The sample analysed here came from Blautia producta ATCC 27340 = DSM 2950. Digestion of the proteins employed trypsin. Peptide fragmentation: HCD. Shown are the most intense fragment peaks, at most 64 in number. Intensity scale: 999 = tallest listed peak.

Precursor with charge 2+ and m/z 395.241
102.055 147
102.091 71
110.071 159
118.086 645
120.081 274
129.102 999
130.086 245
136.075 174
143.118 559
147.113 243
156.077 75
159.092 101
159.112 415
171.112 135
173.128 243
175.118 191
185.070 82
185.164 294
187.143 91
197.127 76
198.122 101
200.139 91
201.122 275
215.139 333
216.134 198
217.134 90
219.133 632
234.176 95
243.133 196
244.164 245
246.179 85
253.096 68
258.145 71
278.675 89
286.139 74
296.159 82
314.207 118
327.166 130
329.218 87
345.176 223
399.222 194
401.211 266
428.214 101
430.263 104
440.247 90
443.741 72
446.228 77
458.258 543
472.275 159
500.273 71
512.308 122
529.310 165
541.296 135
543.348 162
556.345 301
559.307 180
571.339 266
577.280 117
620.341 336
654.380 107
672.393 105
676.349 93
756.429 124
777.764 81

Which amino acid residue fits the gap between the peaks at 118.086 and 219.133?
The spacing comes out at 101.047. That corresponds to threonine (T), residue mass 101.048.

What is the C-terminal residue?
The residue is valine (V).

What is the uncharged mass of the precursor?
788.467 Da, from (m/z − 1.00728) × 2.

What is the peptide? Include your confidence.
1. SKEILTV (prob. 0.99)

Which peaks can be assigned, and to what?
118.086 y1 +V, 219.133 y2 +T, 216.134 b2 +SK, 345.176 b3 +E, 458.258 b4 +I, 571.339 b5 +L, 672.393 b6 +T, 201.122 y2-H2O, 314.207 y3-H2O, 198.122 b2-H2O, 327.166 b3-H2O, 440.247 b4-H2O, 654.380 b6-H2O, 430.263 a4, 543.348 a5, 102.055 E immonium

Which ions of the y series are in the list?
y1 and y2.

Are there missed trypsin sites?
1 (after K2).

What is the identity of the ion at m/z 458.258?
m/z 458.258 is assigned as b4, that is, the first 4 residues (SKEI), charge 1+.